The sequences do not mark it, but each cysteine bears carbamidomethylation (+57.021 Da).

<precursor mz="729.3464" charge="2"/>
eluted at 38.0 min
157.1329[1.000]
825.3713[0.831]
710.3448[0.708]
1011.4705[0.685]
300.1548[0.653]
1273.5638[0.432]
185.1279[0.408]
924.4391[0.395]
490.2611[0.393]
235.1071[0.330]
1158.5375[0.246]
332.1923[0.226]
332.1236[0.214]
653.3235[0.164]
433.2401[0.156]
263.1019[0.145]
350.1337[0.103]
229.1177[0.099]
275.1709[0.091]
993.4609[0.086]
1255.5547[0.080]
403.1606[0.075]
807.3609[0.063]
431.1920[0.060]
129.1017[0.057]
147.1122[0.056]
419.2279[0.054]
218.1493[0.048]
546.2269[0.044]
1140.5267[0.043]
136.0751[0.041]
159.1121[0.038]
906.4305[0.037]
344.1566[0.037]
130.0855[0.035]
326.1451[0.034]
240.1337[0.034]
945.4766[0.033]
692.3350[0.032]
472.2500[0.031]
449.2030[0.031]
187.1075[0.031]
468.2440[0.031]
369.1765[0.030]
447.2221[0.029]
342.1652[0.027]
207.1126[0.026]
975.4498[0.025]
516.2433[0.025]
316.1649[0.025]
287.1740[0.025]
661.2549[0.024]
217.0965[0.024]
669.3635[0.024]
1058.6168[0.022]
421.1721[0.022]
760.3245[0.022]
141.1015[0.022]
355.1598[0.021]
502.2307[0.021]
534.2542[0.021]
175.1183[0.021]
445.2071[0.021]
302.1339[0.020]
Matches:
  AIDFSVDGYGTGGAK 0.99
Chemical formula: C64H96N16O23 | Monoisotopic mass: 1456.6834 Da | Error: -3.5 ppm | Cleavages seen: 13 of 14 | Protein: SusC-like TonB-dependent receptor (Fjoh_3525, A5FE36) | Taxon: Flavobacterium johnsoniae | Measured neutral mass: 1456.678 Da | Stretches of unproven order: A1-I2
Interpreted peaks:
147.1122  y1
218.1493  y2
275.1709  y3
332.1923  y4
433.2401  y5
490.2611  y6
653.3235  y7
710.3448  y8
825.3713  y9
924.4391  y10
1011.4705  y11
1158.5375  y12
1273.5638  y13
185.1279  b2
300.1548  b3
447.2221  b4
534.2542  b5
129.1017  y1-H2O
130.0855  y1-NH3
472.2500  y6-H2O
692.3350  y8-H2O
807.3609  y9-H2O
906.4305  y10-H2O
993.4609  y11-H2O
1140.5267  y12-H2O
1255.5547  y13-H2O
516.2433  b5-H2O
157.1329  a2
419.2279  a4
159.1121  internal SV-CO
187.1075  internal SV
207.1126  internal FS-CO
217.0965  internal FS-H2O
229.1177  internal ID
235.1071  internal FS
263.1019  internal DF
302.1339  internal SVD
332.1236  internal DFS-H2O
350.1337  internal DFS
449.2030  internal DFSV
136.0751  immonium Y

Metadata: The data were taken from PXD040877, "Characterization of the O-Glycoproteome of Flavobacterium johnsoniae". The sample was obtained from Flavobacterium johnsoniae UW101. Sample details: strain: UW101; extract: SDS-PAGE gel bands, trypsin digest. The proteins had been digested by trypsin. Instrument | Orbitrap Fusion Lumos.